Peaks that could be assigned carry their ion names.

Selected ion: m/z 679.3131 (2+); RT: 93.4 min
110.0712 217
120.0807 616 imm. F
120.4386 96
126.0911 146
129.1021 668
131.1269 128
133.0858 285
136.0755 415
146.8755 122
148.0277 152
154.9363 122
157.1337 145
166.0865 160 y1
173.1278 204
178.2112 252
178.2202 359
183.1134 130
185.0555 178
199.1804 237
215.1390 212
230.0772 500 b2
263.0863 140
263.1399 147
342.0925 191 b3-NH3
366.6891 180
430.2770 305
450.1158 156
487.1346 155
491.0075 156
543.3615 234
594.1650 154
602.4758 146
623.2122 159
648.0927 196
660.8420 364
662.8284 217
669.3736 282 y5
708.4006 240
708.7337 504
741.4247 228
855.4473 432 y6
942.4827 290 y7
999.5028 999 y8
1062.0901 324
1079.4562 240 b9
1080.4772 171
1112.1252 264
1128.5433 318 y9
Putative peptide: DNEGSWFRSLF
Posterior probability: 0.99
Modified residues: none; Molecular formula: C62H84N16O19; Monoisotopic mass: 1356.6099 Da; Mass error: +1.3 ppm; Protein's organism: Homo sapiens; Order not shown by the fragments: D1-N2, F7-S9

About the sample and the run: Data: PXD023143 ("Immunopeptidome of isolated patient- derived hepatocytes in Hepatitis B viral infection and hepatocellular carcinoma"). The analysed material came from Homo sapiens. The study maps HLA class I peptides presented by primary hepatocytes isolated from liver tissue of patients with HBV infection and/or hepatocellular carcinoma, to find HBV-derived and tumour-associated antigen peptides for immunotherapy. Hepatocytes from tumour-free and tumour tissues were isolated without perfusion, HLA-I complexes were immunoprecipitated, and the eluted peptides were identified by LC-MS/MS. Sample conditions: extract: HLA-I bound peptides (immunoprecipitation). The analysis was done without digesting the sample with a protease. Mass spectrometer Orbitrap Fusion Lumos, fragmentation HCD.